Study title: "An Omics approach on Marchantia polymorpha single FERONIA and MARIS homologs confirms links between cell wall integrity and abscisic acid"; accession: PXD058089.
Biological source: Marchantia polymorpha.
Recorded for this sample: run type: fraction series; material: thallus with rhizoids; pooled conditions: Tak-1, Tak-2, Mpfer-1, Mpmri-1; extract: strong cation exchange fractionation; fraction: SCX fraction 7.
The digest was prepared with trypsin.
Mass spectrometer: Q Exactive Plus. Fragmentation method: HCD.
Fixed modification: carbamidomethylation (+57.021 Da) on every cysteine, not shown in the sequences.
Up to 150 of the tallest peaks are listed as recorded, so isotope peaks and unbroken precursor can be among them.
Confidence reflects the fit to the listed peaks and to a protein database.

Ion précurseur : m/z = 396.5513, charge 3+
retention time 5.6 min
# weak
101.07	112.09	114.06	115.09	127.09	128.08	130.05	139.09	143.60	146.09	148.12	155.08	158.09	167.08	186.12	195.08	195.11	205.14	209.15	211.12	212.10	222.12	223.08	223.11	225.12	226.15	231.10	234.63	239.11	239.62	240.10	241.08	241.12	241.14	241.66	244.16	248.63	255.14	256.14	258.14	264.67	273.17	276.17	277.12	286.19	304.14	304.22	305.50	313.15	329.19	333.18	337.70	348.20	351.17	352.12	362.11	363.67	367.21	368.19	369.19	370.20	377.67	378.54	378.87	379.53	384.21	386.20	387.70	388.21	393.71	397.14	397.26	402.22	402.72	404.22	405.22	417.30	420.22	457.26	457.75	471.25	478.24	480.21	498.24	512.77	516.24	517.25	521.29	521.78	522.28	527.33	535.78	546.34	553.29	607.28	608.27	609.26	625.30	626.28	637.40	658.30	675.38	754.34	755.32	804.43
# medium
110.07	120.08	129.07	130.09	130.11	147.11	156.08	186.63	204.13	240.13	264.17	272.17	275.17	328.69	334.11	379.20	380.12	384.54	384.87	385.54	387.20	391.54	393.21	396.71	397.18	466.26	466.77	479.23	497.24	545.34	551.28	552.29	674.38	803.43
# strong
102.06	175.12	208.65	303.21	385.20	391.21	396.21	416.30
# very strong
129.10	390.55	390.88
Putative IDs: {"QQKEEELKR": "near certain"}
Modified residues: none
Precursor error: +1.2 ppm
Peak annotations:
- y1 +R, 175.12
- y2 +K, 303.21
- y3 +L, 416.30
- y3²⁺, 208.65
- y4 +E, 545.34
- y5 +E, 674.38
- y5²⁺, 337.70
- y6 +E, 803.43
- y6²⁺, 402.22
- y7²⁺ +K, 466.26
- y1-NH3, 158.09
- y2-NH3, 286.19
- y2-NH3²⁺, 143.60
- y4-H2O, 527.33
- y4-H2O²⁺, 264.17
- y5-H2O²⁺, 328.69
- y6-H2O²⁺, 393.21
- y7-H2O²⁺, 457.26
- y7-NH3²⁺, 457.75
- y8-H2O²⁺, 521.29
- y8-NH3²⁺, 521.78
- b2-H2O, 239.11
- b2-NH3, 240.10
- b3-H2O, 367.21
- b3-NH3, 368.19
- b4-NH3, 497.24
- b4-H2O²⁺, 248.63
- b5-H2O, 625.30
- b5-NH3, 626.28
- b5-H2O²⁺, 313.15
- b6-H2O, 754.34
- b6-NH3, 755.32
- b6-H2O²⁺, 377.67
- a1, 101.07
- parent-H2O³⁺, 390.55
- parent-NH3³⁺, 390.88
- internal KE-H2O, 240.13
- internal KE, 258.14
- internal QKE, 386.20
- immonium E, 102.06
- immonium R-NH3, 112.09
- y3²⁺ isotope, 209.15
- internal KE-H2O isotope, 241.14
- y4-H2O²⁺ isotope, 264.67
- y2 isotope, 304.22
- y5-H2O²⁺ isotope, 329.19
- parent-NH3³⁺ isotope, 391.21
- parent-NH3³⁺ 2nd isotope, 391.54
- y6-H2O²⁺ isotope, 393.71
- y6²⁺ isotope, 402.72
- y3 isotope, 417.30
- y7²⁺ isotope, 466.77
- b4-NH3 isotope, 498.24
- y8-NH3²⁺ isotope, 522.28
- y4 isotope, 546.34
- y5 isotope, 675.38
- y6 isotope, 804.43